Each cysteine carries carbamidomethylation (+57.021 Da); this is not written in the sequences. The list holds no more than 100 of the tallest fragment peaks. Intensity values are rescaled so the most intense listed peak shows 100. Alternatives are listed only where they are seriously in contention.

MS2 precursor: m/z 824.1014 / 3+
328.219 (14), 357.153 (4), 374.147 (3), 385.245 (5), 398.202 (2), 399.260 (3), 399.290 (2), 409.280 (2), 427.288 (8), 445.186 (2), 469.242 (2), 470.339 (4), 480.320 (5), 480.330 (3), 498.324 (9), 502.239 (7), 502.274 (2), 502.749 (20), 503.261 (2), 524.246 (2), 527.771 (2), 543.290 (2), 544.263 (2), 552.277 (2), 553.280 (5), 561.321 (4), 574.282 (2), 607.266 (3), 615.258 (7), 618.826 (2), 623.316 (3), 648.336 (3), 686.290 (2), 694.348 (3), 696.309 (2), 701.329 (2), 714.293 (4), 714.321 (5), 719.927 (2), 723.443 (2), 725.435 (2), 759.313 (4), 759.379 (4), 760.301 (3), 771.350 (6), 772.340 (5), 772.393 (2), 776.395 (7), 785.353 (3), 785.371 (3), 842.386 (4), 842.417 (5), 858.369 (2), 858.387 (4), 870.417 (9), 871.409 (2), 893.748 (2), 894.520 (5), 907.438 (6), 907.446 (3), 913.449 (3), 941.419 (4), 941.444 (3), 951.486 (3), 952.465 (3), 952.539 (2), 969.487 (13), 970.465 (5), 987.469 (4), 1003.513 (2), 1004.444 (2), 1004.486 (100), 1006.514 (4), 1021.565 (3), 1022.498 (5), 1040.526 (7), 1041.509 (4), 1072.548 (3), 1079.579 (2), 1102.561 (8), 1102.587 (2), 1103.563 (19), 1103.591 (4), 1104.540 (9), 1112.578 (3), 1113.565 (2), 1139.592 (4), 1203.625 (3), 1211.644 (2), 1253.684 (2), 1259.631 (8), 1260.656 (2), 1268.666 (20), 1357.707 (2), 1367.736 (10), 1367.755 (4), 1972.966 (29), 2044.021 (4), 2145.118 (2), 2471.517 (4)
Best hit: TLIVAPQTAGCVGVVPMQCLQ(deam)VK (very likely, 95%)
PTMs: deamidation on Q21; Chemical formula: C107H184N28O32S3; Intensity explained: 55%; Bonds covered: 13 of 22; Protein match: DUF4377 domain-containing protein (D1632_09285, A0A3M7LDV6); Order taken from the database: T1-I3, P6-Q7, T8-G10, C19-K23
Fragment assignments: b3 at 328.219, int GCVG at 374.147, int APQT at 398.202, b4-H2O at 409.280, b4 at 427.288, b5-H2O at 480.320, b5 at 498.324, y8++ at 502.749, y9++ at 552.277, int PQTAGC at 615.258, y5 at 648.336, b7 at 723.443, int PMQCLQ(deam) at 759.313, y6-NH3 at 759.379, y6 at 776.395, y7 at 907.438, b10 at 952.539, y8-NH3 at 987.469, y8 at 1004.486, y19++ at 1022.498, y9 at 1103.563, b11 at 1112.578, b12 at 1211.644, y11 at 1259.631, b13 at 1268.666, b14 at 1367.736, y18 at 1972.966, y19 at 2044.021

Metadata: Biological source: Chryseobacterium nematophagum. Peptides were generated by digestion with trypsin. Which instrument? timsTOF HT.